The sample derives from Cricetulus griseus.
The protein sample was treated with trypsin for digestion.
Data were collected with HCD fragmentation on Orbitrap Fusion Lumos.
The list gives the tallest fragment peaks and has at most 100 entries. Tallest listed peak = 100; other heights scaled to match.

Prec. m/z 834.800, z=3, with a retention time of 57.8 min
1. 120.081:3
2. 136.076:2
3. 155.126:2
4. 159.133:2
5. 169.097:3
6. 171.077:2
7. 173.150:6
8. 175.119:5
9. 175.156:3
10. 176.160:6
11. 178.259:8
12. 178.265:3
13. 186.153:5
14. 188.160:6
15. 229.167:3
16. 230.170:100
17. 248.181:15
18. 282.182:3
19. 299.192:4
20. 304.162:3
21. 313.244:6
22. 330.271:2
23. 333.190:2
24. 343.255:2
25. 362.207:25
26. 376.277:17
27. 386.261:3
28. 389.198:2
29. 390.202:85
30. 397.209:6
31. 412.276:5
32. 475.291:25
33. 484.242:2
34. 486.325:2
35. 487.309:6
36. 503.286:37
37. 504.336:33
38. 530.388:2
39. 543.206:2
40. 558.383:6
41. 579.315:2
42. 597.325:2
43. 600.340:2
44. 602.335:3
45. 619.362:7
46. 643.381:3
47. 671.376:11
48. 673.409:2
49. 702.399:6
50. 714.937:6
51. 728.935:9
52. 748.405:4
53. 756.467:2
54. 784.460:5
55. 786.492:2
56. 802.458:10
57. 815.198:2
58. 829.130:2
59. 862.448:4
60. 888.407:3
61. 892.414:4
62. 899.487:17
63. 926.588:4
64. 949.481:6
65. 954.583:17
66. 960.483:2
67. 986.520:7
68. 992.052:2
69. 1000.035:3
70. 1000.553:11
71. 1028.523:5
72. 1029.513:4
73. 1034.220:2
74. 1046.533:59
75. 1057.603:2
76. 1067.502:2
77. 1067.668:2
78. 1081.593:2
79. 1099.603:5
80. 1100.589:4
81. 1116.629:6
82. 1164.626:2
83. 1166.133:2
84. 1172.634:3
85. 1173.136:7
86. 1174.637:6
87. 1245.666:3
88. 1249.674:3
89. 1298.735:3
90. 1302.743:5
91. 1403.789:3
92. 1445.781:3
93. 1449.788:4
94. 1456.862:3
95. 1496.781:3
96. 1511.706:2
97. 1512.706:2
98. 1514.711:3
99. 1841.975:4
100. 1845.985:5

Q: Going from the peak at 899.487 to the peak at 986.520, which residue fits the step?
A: A residue mass of 87.032, that of serine (S), matches the observed gap of 87.033.

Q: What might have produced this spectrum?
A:
- [TMT6plex]-C[Carbamidomethyl]IPALDSLK[TMT6plex]PSNEDQK[TMT6plex] (confidence 0.99)

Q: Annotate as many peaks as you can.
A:
230.170: tag ion
390.202: b1
1046.533: y7
503.286: b2
504.336: y2
362.207: a1
475.291: a2
899.487: b6
376.277: y1
1000.553: y14^2
671.376: b4
802.458: y10^2
728.935: b9^2
619.362: y3
986.520: b7
487.309: y2-17
558.383: SLK[TMT6plex] internal
949.481: y6
397.209: PALD internal
702.399: y8^2
784.460: b5
1028.523: y7-18
1099.603: b8
862.448: y5
748.405: y4
1029.513: y7-17
1403.789: y8
602.335: y3-17
169.097: PA internal
1000.035: b14^2
1456.862: b9
282.182: IPA internal
643.381: a4
486.325: y2-18
484.242: PALDS internal
992.052: y14-17^2
829.130: p-17^3
543.206: PSNED internal
673.409: DSLK[TMT6plex] internal
1081.593: b8-18
600.340: b3
756.467: a5
597.325: PALDSL internal

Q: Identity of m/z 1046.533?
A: The signal at m/z 1046.533 is annotated y7: the last 7 residues (PSNEDQK), charge 1+.

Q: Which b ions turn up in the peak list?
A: b1, b2, b3, b4, b5, b6, b7, b8, b9 and b14.